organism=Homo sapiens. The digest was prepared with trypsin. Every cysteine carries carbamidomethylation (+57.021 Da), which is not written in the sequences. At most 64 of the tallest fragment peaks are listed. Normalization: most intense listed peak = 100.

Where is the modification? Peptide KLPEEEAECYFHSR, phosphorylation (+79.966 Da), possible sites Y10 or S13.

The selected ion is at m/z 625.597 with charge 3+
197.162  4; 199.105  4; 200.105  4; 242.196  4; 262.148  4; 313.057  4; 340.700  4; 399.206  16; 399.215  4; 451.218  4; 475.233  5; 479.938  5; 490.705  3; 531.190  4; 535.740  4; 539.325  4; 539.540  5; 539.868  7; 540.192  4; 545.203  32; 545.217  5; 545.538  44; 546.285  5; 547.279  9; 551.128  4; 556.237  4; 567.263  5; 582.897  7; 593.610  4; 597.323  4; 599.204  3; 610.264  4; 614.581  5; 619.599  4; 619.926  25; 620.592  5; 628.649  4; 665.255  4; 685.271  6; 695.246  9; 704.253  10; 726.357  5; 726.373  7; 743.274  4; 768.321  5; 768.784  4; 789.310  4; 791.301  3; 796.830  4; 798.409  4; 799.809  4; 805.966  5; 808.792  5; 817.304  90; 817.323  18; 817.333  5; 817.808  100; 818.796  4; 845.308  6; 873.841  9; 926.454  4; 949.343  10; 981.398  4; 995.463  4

The site turns out to be Y10: KLPEEEAECY[Phospho]FHSR. Ion(s) y3^2+ at 200.105, y2 at 262.148 and y4 at 546.285: match for Y10, no match for S13.

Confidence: very high, 99%
Assigned peaks:
m/z 817.808: y12^2+ 13C
m/z 817.304: y12^2+
m/z 545.538: y12^3+ 13C
m/z 545.203: y12^3+
m/z 619.926: precursor-17^3+
m/z 399.206: y3
m/z 949.343: y6
m/z 704.253: y10^2+
m/z 695.246: y10-18^2+
m/z 873.841: y13^2+
m/z 726.373: b6
m/z 582.897: y13^3+
m/z 685.271: int. PEEEAE
m/z 808.792: y12-17^2+
m/z 546.285: y4
m/z 789.310: y5
m/z 619.599: precursor-18^3+
m/z 200.105: y3^2+
m/z 262.148: y2
m/z 531.190: y7-17^2+
m/z 665.255: b10^2+
m/z 597.323: b5
m/z 768.784: y11^2+
m/z 926.454: b8